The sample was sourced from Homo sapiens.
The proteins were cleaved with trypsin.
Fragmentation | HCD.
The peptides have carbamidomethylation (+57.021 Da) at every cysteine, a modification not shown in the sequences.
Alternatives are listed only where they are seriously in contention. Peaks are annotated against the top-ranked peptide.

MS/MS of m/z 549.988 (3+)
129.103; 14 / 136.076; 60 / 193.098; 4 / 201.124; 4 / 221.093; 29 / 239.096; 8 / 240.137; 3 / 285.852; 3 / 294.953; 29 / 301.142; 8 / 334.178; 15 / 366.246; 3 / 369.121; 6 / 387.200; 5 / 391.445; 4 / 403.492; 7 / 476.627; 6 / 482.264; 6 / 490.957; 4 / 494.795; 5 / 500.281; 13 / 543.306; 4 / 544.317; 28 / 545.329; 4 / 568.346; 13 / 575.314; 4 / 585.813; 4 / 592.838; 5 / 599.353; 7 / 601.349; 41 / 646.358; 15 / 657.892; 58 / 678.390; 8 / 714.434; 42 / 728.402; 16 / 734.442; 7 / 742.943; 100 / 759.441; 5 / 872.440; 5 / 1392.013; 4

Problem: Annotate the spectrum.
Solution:
y(1)-18: 129.103
imm. Y: 136.076
a(2): 193.098
int(VT): 201.124
b(2): 221.093
b(3): 334.178
y(13)^3+: 476.627
y(9)^2+: 494.795
y(5): 575.314
b(11)-18^2+: 592.838
y(11)^2+: 601.349
y(6): 646.358
y(12)^2+: 657.892
y(13)^2+: 714.434
y(14)-17^2+: 734.442
y(14)^2+: 742.943
y(7): 759.441

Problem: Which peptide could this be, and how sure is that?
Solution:
* YGLLNVTKIAENGKK (99%)